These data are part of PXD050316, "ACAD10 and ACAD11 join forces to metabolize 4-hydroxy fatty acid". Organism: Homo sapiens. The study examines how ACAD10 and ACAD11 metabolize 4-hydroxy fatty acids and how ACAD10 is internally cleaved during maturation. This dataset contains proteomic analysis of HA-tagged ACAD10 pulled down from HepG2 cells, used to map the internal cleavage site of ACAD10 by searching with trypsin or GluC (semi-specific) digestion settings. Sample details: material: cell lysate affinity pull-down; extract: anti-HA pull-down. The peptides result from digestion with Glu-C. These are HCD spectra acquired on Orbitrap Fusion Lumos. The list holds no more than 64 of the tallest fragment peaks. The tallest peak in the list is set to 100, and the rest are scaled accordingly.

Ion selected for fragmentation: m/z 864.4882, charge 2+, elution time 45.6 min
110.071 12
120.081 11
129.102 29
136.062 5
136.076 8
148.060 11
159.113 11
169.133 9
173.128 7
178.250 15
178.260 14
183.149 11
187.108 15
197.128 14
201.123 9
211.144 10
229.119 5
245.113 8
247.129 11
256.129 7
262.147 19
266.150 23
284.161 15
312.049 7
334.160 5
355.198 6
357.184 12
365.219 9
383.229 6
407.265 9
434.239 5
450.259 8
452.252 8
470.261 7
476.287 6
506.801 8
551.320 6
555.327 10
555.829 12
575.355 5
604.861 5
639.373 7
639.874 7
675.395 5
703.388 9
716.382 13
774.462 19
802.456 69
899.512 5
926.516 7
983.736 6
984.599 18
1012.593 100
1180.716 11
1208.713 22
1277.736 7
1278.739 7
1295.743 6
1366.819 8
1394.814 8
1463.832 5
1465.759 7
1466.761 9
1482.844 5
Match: ISRAQFVPLPVSVSVE
Conf.: 0.99
Chemical formula: C79H130N20O23 | Calculated mass: 1726.9618 Da | Error: +0.0 ppm | Matched intensity: 73% | Cleavages seen: 11 of 15 | Protein match: Alpha-2-HS-glycoprotein (AHSG, P12763) | Location: 185-200 | Observed mass: 1726.962 Da
Peak assignments: Imm-F 120.081 | y1 148.060 | internal-VS-CO 159.113 | internal-VP-CO 169.133 | a2 173.128 | internal-PL-CO 183.149 | internal-VS 187.108 | internal-VP 197.128 | b2 201.123 | internal-PL 211.144 | y2-H2O 229.119 | y2 247.129 | internal-PVS-H2O 266.150 | internal-PVS 284.161 | y3 334.160 | internal-PVSV 383.229 | internal-VPLP 407.265 | b8^2 450.259 | internal-PVSVS 470.261 | b9^2 506.801 | b10^2 555.327 | b10^2+i 555.829 | b11^2 604.861 | b12-H2O^2 639.373 | b12-H2O^2+i 639.874 | a6 675.395 | b6 703.388 | y7 716.382 | a7 774.462 | b7 802.456 | b8 899.512 | y9 926.516 | a9 984.599 | b9 1012.593 | a11 1180.716 | b11 1208.713 | b12-H2O 1277.736 | b12-H2O+i 1278.739 | b12 1295.743 | a13 1366.819 | b13 1394.814 | b14-H2O 1463.832